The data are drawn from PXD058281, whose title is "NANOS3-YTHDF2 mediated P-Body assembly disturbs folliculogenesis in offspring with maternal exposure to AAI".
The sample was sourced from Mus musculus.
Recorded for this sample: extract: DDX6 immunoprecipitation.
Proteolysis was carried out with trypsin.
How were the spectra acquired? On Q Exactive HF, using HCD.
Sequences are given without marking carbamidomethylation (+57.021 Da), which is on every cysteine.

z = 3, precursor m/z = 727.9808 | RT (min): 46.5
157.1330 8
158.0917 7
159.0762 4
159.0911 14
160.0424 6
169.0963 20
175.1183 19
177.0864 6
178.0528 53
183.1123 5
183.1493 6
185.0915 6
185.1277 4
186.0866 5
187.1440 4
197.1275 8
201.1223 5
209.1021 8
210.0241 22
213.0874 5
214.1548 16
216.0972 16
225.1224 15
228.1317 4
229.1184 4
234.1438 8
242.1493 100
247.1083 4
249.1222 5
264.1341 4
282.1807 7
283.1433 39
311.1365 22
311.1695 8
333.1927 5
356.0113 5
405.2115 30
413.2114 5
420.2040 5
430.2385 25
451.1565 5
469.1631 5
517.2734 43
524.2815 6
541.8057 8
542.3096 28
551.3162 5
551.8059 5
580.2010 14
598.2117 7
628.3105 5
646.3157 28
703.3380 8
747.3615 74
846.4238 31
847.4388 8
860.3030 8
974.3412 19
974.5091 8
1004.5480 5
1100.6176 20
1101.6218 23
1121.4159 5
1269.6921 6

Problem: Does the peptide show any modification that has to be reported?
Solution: The answer is no.

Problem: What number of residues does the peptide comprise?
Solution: Length: 19 residues.

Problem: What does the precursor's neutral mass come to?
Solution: 2180.921 Da. Working: subtract the proton mass 1.00728 from the m/z, then multiply by 3.

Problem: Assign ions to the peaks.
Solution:
158.0917: y1-NH3
175.1183: y1
333.1927: y3
413.2114: y4-NH3
430.2385: y4
451.1565: b4-H2O
469.1631: b4
517.2734: y5
580.2010: b5-H2O
598.2117: b5
628.3105: y6-H2O
646.3157: y6
747.3615: y7
846.4238: y8
860.3030: b7
974.3412: b8
974.5091: y9
1121.4159: b9

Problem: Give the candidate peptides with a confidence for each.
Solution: ESDHEFDNFSQVTESPTGR (confidence 99%)